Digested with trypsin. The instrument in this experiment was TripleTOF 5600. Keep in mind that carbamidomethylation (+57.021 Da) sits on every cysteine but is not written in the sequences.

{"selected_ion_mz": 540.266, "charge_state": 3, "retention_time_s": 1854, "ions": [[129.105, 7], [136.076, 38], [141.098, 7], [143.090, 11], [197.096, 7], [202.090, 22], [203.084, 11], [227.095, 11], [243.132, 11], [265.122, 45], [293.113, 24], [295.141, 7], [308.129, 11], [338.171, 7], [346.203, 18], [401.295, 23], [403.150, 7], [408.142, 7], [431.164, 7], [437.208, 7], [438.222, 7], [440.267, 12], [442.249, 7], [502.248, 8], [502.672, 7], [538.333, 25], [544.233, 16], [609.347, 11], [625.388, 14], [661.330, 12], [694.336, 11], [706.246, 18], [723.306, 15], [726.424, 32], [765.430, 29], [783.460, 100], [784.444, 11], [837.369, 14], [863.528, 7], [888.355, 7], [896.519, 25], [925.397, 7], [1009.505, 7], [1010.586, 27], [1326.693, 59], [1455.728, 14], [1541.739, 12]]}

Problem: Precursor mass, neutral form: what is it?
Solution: The value is 1617.776 Da, the product of (m/z − 1.00728) and 3.

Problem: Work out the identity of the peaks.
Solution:
| m/z | ion |
|---|---|
| 401.295 | y3+ +LLR |
| 625.388 | y5+ +SH |
| 726.424 | y6+ +T |
| 783.460 | y7+ +G |
| 896.519 | y8+ +L |
| 1010.586 | y9+ +N |
| 1326.693 | y12+ +DSN |
| 1455.728 | y13+ +E |
| 293.113 | b2+ +YE |
| 408.142 | b3+ +D |
| 765.430 | y7-H2O+ |
| 440.267 | y8-NH3++ |
| 706.246 | b6-NH3+ |
| 265.122 | a2+ |
| 136.076 | immonium Y |

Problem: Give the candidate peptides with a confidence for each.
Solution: YEDSNNLGTSHLLR (confidence 99%)

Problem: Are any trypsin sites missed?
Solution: Zero missed sites.

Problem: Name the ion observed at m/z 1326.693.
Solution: Ion y12+ is the peak at m/z 1326.693: the last 12 residues (DSNNLGTSHLLR), charge 1+.